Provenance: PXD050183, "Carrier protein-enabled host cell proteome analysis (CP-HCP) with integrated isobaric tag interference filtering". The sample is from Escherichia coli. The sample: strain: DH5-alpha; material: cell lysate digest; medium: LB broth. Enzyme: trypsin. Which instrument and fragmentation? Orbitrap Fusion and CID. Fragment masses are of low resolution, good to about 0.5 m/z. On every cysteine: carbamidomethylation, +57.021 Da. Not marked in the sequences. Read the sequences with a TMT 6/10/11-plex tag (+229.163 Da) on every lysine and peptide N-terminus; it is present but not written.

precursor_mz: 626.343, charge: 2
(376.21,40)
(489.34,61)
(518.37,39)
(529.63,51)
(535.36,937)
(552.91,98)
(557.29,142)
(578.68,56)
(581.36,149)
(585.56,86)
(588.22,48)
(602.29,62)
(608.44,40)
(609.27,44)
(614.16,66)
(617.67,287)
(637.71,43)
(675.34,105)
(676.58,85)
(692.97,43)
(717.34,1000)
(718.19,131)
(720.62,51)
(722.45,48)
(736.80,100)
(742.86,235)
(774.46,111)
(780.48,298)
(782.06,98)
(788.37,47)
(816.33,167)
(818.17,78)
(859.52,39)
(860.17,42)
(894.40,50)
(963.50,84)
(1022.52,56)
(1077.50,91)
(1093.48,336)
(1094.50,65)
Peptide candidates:
1. GAMLDVFNR - 0.99
Modified residues: only the fixed ones
Calculated monoisotopic mass: 1250.6644 Da
Taxon: Escherichia coli
Precursor neutral mass: 1250.671 Da
Annotated peaks: 489.34 [b3], 535.36 [y4], 602.29 [b4], 717.34 [b5], 718.19 [b5 13C], 788.37 [a6], 816.33 [b6], 894.40 [y7], 963.50 [b7], 1077.50 [b8]